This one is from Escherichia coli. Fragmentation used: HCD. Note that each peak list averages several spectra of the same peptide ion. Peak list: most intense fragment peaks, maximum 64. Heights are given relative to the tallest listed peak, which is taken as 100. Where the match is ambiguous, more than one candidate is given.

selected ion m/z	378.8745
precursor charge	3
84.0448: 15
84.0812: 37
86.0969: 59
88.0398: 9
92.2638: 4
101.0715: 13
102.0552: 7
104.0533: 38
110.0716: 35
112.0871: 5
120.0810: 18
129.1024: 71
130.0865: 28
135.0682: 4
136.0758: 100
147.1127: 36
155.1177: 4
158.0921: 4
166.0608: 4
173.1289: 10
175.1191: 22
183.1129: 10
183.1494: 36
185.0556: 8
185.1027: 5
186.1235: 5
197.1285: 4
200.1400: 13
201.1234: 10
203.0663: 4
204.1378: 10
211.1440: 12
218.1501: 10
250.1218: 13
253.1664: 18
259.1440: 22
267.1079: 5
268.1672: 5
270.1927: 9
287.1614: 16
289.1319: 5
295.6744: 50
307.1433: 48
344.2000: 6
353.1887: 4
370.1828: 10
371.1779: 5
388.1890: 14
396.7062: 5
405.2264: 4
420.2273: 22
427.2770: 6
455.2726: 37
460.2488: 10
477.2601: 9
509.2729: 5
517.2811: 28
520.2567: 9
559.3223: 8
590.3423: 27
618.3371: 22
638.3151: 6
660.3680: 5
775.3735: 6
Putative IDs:
  IRQGYPIGCK (99%)
Calculated monoisotopic mass: 1133.6015 Da; Matched intensity: 62%; Protein: Large ribosomal subunit protein uL5 (rplE, P62399); Taxon: Escherichia coli
Matched peaks: 84.0448 Imm-Q-NH3 | 84.0812 Imm-K-NH3 | 86.0969 Imm-L/I | 101.0715 Imm-Q | 112.0871 Imm-R-NH3 | 129.1024 y1-H2O | 130.0865 y1-NH3 | 136.0758 Imm-Y | 147.1127 y1 | 183.1494 internal PI-CO | 211.1440 internal PI | 250.1218 y2 | 253.1664 b2-NH3 | 259.1440 y5 2+ | 268.1672 internal PIG | 270.1927 b2 | 289.1319 y3-H2O | 307.1433 y3 | 371.1779 internal PIGC | 420.2273 y4 | 427.2770 a4 | 455.2726 b4 | 517.2811 y5 | 590.3423 a5 | 618.3371 b5